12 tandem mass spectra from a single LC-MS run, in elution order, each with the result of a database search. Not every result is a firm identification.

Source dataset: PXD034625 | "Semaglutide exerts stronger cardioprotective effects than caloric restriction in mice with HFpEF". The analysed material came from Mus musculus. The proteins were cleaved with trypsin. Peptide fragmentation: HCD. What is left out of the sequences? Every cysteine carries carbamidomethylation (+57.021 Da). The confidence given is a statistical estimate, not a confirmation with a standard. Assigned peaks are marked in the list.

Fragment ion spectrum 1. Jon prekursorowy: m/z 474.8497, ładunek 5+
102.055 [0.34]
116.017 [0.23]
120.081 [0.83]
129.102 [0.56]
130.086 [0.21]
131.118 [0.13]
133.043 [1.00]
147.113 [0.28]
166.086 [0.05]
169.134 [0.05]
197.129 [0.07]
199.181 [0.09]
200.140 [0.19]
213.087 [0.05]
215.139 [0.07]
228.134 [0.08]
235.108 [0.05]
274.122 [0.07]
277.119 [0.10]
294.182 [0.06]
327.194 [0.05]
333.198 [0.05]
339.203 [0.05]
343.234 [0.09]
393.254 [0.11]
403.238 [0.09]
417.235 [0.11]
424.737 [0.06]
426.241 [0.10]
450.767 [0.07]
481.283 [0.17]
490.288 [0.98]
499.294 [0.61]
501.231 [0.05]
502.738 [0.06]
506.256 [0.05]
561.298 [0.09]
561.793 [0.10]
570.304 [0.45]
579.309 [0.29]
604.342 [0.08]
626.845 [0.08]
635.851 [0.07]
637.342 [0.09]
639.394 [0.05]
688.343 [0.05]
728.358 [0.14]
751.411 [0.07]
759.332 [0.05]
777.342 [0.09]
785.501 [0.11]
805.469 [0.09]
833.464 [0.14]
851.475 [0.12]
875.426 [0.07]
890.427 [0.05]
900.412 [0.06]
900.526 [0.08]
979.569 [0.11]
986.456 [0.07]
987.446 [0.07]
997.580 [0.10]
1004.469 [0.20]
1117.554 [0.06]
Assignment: unidentified

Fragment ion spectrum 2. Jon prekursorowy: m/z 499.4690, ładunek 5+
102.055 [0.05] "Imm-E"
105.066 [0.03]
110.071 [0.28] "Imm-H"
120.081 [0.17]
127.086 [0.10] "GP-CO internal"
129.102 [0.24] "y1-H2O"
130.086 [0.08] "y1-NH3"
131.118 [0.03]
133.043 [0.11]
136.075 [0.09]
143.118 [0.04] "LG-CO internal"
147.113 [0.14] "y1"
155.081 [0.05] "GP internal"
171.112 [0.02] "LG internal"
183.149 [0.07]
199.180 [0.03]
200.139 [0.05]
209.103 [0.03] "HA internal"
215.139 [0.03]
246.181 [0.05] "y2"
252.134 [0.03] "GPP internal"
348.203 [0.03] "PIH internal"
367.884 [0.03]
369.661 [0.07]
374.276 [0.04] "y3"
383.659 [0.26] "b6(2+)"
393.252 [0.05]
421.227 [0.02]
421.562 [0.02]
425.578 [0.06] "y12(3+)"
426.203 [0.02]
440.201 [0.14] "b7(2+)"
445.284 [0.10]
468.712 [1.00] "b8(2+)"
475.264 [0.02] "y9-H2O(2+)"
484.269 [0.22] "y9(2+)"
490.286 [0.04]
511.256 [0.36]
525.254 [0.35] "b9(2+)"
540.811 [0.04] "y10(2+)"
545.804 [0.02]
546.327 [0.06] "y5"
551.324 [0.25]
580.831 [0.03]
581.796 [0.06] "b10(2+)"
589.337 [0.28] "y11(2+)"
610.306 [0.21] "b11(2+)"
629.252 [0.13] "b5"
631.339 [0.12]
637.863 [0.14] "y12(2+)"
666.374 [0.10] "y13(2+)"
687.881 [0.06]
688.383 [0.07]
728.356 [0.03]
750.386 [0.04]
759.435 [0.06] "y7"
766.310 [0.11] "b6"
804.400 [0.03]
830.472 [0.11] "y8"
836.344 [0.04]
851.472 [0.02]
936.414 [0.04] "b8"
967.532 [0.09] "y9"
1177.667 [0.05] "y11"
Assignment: [Formyl]-RAEDEHLGILGPPIHANVGDKVK
Confidence: likely
Other contenders: n/a

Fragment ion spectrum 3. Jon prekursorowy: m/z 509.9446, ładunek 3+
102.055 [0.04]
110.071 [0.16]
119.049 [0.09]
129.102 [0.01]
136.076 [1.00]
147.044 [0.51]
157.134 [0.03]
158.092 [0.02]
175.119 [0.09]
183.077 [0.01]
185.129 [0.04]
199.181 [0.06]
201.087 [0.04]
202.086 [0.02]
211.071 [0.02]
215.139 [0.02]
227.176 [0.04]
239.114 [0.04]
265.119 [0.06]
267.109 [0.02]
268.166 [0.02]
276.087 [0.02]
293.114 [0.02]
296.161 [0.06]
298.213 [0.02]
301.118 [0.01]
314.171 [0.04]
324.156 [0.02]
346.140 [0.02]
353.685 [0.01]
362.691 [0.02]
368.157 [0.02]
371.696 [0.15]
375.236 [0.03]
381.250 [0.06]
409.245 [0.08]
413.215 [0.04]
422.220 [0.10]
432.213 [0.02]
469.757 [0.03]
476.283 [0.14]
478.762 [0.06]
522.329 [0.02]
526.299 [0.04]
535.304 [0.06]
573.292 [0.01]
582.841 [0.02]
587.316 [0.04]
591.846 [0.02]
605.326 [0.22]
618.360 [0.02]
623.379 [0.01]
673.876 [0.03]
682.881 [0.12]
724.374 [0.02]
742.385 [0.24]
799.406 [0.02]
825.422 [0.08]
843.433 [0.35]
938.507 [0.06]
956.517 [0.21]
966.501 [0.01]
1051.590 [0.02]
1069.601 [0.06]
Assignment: not identified

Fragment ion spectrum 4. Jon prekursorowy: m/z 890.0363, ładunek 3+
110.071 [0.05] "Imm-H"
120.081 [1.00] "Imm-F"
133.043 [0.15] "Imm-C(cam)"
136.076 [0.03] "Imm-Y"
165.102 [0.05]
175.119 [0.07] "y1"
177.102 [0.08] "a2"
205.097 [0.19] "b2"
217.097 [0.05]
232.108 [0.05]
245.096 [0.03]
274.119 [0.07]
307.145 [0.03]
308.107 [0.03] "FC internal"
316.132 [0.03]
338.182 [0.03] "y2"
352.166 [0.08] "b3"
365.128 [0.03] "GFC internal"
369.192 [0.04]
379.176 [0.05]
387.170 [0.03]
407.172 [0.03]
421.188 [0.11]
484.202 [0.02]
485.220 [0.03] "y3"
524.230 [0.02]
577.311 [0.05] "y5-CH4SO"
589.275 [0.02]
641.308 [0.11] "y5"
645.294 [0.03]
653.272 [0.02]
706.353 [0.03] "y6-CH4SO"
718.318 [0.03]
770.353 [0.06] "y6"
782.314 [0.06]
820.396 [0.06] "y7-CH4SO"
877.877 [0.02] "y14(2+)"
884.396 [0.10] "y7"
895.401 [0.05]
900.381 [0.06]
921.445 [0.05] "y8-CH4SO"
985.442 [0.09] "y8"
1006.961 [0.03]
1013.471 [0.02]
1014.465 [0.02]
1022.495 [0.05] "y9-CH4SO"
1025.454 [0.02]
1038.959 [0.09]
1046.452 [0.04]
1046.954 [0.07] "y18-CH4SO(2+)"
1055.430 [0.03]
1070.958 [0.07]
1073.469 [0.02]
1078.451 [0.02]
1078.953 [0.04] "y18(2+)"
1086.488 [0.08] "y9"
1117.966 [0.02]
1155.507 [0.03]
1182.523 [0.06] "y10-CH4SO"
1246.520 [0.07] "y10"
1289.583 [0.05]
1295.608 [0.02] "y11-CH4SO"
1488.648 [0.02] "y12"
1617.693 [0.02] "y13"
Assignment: FGFCPM[Dioxidation]AAHEEICTTNEGVM[Oxidation]YR
Confidence: probable
Other contenders: n/a
Modified residues: dioxidation on M6 and oxidation on M20 | Formula: C112H166N30O38S4 | Mass error: +0.3 ppm

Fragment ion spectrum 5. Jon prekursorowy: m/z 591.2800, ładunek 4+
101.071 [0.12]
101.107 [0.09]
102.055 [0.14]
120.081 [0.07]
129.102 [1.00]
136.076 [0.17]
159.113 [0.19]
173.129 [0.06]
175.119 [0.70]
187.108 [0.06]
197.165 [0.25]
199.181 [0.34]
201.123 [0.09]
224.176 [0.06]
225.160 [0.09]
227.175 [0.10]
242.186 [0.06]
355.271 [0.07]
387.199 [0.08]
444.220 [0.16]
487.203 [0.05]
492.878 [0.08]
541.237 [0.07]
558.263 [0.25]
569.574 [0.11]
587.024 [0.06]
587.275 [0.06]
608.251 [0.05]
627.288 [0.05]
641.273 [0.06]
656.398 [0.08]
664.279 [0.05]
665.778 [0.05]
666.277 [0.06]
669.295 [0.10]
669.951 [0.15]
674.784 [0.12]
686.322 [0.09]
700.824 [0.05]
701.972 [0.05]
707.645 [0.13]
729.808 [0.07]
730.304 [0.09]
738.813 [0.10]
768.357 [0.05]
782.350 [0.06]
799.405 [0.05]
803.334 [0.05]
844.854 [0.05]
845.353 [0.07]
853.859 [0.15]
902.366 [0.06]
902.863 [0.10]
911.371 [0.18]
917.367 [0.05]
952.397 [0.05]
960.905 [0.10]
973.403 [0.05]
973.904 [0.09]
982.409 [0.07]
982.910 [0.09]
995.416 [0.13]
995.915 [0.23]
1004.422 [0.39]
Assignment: not identified

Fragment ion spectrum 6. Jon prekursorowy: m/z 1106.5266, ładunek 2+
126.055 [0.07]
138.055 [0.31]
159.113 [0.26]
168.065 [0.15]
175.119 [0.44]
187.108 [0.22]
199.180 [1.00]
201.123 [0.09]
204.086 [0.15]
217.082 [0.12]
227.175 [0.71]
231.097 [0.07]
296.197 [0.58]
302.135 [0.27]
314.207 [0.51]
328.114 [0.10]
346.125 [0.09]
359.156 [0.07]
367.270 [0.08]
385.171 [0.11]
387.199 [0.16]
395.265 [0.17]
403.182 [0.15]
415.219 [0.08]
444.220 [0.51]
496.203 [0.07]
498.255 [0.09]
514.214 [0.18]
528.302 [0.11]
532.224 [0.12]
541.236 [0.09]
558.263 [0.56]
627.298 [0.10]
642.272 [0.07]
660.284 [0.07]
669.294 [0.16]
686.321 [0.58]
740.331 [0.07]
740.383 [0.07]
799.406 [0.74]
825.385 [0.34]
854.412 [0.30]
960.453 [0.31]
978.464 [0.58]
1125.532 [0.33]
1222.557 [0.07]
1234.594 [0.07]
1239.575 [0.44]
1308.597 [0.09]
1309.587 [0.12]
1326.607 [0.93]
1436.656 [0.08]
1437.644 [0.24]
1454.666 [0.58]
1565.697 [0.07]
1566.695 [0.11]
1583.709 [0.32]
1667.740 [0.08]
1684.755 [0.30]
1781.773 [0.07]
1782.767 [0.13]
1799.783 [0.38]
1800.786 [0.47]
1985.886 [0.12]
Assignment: no reliable match

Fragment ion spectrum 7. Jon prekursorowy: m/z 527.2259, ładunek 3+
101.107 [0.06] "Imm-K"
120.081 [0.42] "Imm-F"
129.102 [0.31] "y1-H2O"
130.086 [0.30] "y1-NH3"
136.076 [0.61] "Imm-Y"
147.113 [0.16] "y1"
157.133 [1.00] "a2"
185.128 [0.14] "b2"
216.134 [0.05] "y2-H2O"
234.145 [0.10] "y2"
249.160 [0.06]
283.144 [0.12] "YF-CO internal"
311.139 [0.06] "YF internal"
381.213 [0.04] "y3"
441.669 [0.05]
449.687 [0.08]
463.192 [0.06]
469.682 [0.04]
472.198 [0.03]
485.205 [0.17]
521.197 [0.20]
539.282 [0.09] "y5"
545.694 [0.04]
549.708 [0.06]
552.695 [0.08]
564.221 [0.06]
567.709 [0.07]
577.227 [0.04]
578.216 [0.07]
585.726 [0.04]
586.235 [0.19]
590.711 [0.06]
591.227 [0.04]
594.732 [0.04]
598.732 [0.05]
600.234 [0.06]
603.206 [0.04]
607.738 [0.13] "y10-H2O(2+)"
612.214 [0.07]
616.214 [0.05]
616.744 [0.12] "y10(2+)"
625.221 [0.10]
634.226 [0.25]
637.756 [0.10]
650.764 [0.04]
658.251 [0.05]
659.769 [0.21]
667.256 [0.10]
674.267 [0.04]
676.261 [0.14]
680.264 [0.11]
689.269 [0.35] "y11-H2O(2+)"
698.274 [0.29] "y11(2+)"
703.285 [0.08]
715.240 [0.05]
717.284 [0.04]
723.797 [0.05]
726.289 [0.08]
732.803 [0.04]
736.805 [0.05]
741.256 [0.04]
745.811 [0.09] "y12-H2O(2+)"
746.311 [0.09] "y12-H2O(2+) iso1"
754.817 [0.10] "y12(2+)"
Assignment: ALYFEYTDGTFSK + a calcium ion in place of two protons (+37.947 Da) (site open)
Confidence: probable
Other contenders: n/a

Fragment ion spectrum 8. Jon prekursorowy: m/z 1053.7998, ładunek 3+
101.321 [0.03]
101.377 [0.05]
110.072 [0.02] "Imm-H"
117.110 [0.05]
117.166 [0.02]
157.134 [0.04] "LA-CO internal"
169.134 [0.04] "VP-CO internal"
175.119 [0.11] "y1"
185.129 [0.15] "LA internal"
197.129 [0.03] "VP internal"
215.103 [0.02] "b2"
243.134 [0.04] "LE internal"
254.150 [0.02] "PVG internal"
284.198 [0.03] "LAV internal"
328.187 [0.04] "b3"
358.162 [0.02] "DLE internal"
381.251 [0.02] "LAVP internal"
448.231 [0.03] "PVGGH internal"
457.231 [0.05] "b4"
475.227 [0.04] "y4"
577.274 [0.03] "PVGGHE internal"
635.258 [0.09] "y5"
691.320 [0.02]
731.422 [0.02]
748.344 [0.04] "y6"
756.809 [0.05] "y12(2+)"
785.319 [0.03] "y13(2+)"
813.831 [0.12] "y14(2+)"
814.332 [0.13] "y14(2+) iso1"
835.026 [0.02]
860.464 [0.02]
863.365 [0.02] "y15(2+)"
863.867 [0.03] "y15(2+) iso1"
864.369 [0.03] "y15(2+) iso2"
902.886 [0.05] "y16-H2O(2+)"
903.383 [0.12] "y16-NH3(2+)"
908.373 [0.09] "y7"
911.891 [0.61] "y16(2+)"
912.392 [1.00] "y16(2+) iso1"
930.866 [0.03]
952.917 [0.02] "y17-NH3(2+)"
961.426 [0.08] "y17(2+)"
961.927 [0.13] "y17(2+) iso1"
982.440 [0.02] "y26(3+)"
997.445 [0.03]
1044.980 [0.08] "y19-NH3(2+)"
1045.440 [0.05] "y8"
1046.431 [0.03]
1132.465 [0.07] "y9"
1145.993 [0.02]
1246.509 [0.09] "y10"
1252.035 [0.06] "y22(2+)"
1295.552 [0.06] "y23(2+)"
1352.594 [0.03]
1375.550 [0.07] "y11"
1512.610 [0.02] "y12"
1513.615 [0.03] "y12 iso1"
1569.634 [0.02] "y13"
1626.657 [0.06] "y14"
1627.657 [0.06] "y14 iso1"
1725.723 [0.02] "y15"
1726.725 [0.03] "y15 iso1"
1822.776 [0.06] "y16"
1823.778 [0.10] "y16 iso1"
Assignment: VDLEISPDFLAVPVGGHENSHCICGNER with a calcium ion in place of two protons (+37.947 Da); the site is not settled
Confidence: probable
Other contenders: n/a

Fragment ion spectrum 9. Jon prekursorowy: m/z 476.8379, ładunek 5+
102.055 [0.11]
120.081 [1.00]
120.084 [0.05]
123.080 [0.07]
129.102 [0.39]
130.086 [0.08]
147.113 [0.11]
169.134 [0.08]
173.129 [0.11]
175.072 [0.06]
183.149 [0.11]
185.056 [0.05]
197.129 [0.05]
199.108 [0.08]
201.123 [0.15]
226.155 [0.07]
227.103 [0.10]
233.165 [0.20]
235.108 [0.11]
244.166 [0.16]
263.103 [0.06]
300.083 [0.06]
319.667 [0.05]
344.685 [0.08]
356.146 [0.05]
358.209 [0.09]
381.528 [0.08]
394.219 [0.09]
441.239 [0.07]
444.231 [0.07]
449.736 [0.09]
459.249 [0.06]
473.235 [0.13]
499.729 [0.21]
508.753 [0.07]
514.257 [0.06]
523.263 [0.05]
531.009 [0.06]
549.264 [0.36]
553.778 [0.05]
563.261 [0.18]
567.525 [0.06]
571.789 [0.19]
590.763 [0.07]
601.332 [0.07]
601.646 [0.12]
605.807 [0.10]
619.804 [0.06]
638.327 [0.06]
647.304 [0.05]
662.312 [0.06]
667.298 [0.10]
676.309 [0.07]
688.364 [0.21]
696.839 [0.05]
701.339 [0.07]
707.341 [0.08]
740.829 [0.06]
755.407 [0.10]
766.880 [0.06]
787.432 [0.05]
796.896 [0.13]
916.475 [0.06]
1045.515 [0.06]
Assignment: no confident match

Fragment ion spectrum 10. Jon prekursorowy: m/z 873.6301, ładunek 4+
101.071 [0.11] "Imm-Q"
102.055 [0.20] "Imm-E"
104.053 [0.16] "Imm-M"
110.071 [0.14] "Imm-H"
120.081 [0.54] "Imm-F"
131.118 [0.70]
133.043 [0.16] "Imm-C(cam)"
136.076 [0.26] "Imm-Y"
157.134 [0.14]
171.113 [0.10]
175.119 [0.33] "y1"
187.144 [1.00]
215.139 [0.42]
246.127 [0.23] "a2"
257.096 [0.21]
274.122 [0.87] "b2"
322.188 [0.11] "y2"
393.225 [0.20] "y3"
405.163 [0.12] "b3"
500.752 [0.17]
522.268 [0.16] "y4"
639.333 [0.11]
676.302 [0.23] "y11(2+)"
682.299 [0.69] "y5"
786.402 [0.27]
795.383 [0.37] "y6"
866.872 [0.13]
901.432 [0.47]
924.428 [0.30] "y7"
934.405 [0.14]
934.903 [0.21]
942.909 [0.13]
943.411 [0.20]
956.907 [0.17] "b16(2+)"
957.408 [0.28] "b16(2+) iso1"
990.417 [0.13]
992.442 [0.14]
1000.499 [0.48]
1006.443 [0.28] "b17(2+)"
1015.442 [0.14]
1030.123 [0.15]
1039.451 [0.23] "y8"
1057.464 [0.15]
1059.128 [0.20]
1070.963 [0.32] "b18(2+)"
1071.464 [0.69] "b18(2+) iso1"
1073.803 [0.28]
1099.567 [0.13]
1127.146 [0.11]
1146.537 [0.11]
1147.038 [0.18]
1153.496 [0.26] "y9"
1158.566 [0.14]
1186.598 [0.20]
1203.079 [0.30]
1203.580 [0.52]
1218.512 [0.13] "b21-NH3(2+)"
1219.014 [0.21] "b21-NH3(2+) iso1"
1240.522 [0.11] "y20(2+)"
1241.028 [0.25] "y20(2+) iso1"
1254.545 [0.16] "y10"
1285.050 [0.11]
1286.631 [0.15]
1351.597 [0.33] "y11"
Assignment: LCMAALSHQPQEFPTYVEPTNDEICEAFR and a calcium ion in place of two protons (+37.947 Da), position not fixed by the fragments
Confidence: probable
Other contenders: n/a

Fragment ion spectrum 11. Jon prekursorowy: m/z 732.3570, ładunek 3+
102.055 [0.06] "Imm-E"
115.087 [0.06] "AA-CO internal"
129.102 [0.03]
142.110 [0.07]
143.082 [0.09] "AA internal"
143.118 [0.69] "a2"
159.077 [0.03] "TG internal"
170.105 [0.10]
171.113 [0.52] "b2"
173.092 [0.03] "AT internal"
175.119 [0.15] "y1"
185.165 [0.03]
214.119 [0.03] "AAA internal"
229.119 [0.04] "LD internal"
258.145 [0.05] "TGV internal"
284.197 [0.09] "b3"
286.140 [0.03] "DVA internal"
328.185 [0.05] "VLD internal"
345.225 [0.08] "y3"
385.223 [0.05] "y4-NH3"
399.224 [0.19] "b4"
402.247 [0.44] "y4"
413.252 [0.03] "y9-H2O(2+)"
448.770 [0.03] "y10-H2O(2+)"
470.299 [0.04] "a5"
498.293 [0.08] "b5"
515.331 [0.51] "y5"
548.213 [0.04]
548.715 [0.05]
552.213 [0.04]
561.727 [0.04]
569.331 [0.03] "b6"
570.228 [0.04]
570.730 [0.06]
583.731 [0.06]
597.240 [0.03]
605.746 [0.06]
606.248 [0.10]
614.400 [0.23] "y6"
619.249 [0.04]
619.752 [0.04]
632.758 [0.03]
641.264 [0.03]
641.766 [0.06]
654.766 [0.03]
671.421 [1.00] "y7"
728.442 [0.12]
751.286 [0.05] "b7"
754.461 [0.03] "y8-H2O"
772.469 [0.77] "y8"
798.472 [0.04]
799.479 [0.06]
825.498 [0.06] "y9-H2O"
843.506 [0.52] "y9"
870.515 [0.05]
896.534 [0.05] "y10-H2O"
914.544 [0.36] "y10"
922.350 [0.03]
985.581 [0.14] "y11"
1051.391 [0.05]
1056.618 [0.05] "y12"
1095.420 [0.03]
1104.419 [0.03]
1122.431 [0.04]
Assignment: AVLDVAETGTEAAAATGVIGGIR + an iron(III) ion in place of three protons (+52.911 Da) (site open)
Confidence: probable
Other contenders: n/a

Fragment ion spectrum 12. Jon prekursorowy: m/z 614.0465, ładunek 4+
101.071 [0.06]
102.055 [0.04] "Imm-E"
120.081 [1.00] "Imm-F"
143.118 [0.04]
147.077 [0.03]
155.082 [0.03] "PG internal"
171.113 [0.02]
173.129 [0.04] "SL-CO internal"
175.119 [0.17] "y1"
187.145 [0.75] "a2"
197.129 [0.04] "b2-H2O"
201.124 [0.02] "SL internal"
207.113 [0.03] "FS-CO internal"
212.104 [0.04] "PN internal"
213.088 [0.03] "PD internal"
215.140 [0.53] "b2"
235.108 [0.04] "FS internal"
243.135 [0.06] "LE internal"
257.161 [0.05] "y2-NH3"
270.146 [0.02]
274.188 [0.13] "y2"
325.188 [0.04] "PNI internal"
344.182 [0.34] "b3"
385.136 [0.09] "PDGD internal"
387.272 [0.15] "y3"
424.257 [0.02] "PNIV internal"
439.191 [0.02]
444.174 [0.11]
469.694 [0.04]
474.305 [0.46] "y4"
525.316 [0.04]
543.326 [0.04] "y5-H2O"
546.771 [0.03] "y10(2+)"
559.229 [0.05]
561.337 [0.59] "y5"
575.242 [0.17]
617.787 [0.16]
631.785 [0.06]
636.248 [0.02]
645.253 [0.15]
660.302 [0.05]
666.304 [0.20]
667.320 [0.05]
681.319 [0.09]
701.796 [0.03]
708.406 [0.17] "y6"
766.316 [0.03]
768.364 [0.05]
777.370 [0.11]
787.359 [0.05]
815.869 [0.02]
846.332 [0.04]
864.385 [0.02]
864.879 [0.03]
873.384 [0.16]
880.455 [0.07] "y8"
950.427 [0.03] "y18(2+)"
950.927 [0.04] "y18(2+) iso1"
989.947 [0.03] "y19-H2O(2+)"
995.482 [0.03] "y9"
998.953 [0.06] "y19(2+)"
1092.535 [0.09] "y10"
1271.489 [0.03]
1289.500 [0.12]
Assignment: TLEIPGSSDPNIVPDGDFSSLVR with a potassium ion in place of a proton (+37.956 Da) (unlocalised)
Confidence: probable
Other contenders: n/a